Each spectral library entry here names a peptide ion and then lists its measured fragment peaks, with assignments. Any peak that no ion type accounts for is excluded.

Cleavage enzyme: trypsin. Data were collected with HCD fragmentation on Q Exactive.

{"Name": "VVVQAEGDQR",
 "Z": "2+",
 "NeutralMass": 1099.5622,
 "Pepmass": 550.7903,
 "mz": [101.072, 102.056, 171.150, 175.119, 199.145, 228.135, 286.150, 298.213, 299.172, 303.178, 327.204, 393.182, 451.719, 475.231, 604.270, 675.307, 785.354, 786.344, 803.365, 902.434],
 "abundance": [10, 9, 100, 19, 97, 37, 5, 12, 10, 77, 6, 14, 6, 17, 25, 93, 8, 21, 51, 73],
 "annotation": ["imm Q", "imm E", "a2", "y1", "b2", "internal VQ", "y2-NH3", "b3", "internal VQA", "y2", "internal VVQ", "y7-H2O++", "y8++", "y4", "y5", "y6", "y7-H2O", "y7-NH3", "y7", "y8"]}
Match probability: 99%

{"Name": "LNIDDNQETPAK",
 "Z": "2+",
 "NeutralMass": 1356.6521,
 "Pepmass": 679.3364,
 "mz": [102.056, 129.103, 130.087, 141.102, 147.113, 169.097, 200.140, 201.124, 211.108, 218.151, 228.135, 229.119, 297.194, 313.224, 315.203, 341.220, 416.253, 439.223, 545.295, 673.350, 787.395, 902.424, 1000.433, 1017.450, 1130.534, 1140.510],
 "abundance": [4, 14, 6, 5, 15, 5, 25, 3, 20, 7, 100, 3, 4, 3, 54, 7, 18, 3, 6, 4, 12, 20, 4, 45, 28, 3],
 "annotation": ["imm E", "y1-H2O", "y1-NH3", "internal PA-CO", "y1", "internal PA", "a2", "y2-NH3", "b2-NH3", "y2", "b2", "internal ID", "y3-H2O", "a3", "y3", "b3", "y4", "b4-NH3", "y5", "y6", "y7", "y8", "y9-NH3", "y9", "y10", "b10"]}
Match probability: 99%

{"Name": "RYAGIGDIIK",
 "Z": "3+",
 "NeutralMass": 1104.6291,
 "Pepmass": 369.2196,
 "mz": [112.087, 129.103, 130.087, 136.076, 147.113, 242.150, 242.187, 260.197, 286.140, 320.172, 363.214, 373.282, 391.210, 420.237, 448.231, 545.331],
 "abundance": [6, 28, 12, 21, 28, 5, 5, 20, 25, 10, 7, 10, 11, 18, 100, 37],
 "annotation": ["imm R-NH3", "y1-H2O", "y1-NH3", "imm Y", "y1", "internal AGI", "y2-H2O", "y2", "internal IGD", "b2", "p-H2O+++", "y3", "b3", "a4", "b4", "y5"]}
Match probability: 99%

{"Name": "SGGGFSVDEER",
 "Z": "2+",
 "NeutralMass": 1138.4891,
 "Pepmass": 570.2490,
 "mz": [102.056, 120.081, 145.061, 175.119, 202.083, 259.105, 304.161, 433.203, 548.230, 647.300, 734.332, 881.392, 938.422, 995.435],
 "abundance": [23, 74, 28, 77, 19, 31, 21, 22, 41, 32, 100, 27, 18, 16],
 "annotation": ["imm E", "imm F", "b2", "y1", "b3", "b4", "y2", "y3", "y4", "y5", "y6", "y7", "y8", "y9"]}
Match probability: 90%

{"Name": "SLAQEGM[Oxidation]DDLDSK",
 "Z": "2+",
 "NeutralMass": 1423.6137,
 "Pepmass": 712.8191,
 "mz": [101.072, 102.056, 129.103, 130.086, 147.113, 173.129, 200.103, 201.124, 216.135, 230.114, 234.145, 240.098, 254.150, 258.109, 272.161, 329.147, 349.173, 400.220, 462.257, 529.260, 568.234, 577.279, 612.753, 692.313, 832.370, 839.345, 896.368, 961.413, 1007.399, 1025.411, 1136.442, 1153.469, 1160.510, 1224.510],
 "abundance": [12, 3, 12, 5, 12, 100, 37, 80, 4, 6, 32, 4, 3, 11, 22, 8, 15, 6, 10, 4, 18, 8, 8, 12, 19, 5, 40, 16, 8, 38, 10, 8, 8, 16],
 "annotation": ["imm Q", "imm E", "y1-H2O", "y1-NH3", "y1", "a2", "internal AQ", "b2", "y2-H2O", "internal QE-CO", "y2", "internal QE-H2O", "b3-H2O", "internal QE", "b3", "internal AQE", "y3", "b4", "y4", "b5", "y10-H2O++", "y5", "y11++", "y6", "y8-CH4SO", "y7", "y8", "y9-CH4SO", "y9-H2O", "y9", "y10-NH3", "y10", "y11-CH4SO", "y11"]}
Match probability: 99%